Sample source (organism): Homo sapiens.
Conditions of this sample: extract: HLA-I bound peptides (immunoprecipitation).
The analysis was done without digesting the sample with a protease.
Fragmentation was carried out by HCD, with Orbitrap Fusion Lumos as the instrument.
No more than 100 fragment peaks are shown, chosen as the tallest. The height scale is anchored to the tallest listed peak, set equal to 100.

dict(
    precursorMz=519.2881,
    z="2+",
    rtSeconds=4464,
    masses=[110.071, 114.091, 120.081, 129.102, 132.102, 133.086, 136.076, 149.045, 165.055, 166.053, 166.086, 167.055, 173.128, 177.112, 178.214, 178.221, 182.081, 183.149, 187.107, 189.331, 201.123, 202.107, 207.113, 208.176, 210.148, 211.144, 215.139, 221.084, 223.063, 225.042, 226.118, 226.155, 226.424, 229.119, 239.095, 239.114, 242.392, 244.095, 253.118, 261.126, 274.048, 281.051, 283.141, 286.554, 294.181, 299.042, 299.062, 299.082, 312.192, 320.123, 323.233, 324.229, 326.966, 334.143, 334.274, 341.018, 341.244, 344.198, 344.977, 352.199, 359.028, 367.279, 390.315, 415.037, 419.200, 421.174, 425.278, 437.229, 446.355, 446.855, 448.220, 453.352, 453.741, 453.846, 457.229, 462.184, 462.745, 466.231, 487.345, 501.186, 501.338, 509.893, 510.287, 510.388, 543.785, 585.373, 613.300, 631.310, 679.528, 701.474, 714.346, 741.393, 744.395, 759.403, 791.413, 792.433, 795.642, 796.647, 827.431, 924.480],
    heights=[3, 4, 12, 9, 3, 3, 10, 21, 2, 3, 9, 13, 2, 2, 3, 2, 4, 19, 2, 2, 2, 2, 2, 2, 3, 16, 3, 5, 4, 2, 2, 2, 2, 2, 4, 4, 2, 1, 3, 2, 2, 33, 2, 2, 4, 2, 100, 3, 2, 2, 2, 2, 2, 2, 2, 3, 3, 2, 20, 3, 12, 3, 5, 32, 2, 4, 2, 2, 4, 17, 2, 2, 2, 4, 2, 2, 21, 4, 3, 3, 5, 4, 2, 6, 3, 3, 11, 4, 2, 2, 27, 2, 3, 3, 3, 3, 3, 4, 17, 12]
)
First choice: LPITFGDKF
Match confidence: 0.99
Molecular formula: C51H76N10O13; Matched intensity: 28%; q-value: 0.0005; Protein: Stalled ribosome sensor GCN1 (GCN1, Q92616); Protein positions: 1763-1771; Organism: Homo sapiens; Neutral mass: 1036.562 Da; Order taken from the database: G6-D7
Identified fragments: 714.35 = y6, 462.75 = y8++, 183.15 = a2, 827.43 = y7, 211.14 = b2, 120.08 = F immonium, 924.48 = y8, 613.30 = y5, 166.09 = y1, 466.23 = y4, 294.18 = y2, 631.31 = internal PITFGD, 421.17 = internal TFGD, 744.40 = b7, 312.19 = internal PIT, 510.29 = precursor-H2O++, 453.74 = y8-H2O++, 448.22 = y4-H2O, 425.28 = b4, 324.23 = b3, 320.12 = internal FGD